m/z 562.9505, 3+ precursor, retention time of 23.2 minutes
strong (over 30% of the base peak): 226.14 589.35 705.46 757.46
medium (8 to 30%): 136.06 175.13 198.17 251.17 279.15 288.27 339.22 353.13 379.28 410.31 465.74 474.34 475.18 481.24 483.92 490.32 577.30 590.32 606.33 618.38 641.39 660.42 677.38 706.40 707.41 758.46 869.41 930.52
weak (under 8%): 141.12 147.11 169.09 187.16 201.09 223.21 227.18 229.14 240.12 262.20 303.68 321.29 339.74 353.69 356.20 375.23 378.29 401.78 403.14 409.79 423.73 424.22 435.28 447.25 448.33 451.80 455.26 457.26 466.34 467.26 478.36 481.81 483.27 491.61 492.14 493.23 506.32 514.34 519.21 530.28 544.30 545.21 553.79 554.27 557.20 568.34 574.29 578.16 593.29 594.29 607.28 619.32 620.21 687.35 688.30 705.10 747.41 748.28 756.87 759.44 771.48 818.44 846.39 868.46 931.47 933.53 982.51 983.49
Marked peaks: 175.13 (y1), 288.27 (y2), 474.34 (y4), 589.35 (y5), 660.42 (y6), 757.46 (y7), 379.28 (y7^2+), 982.51 (y9), 251.17 (b2), 606.33 (b5), 705.46 (b6), 401.78 (b7^2+), 930.52 (b8), 465.74 (b8^2+), 514.34 (b9^2+), 223.21 (a2), 677.38 (a6), 590.32 (y5 isotope), 607.28 (b5 isotope), 706.40 (b6 isotope), 758.46 (y7 isotope), 931.47 (b8 isotope), 983.49 (y9 isotope)
Putative IDs: {"LHSHMVPQPAN[Deamidated]GEIR": "99%"}
Mods: deamidation on N11
Chemical formula: C72H115N23O22S
Calculated mass: 1685.8308 Da
Error: -0.7 ppm
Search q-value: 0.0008

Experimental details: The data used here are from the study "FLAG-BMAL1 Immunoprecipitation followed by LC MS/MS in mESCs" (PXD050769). The material is from Mus musculus. Experimental condition: strain: embryonic stem cells; material: nuclear extract; genotype: FLAG-BMAL1 expressing; treatment: anti-FLAG immunoprecipitation; extract: anti-FLAG pull-down, on-bead tryptic digest. Protease used: trypsin. Precursors were fragmented using HCD; instrument: LTQ Orbitrap. Expect fragment mass errors of up to 0.5 m/z.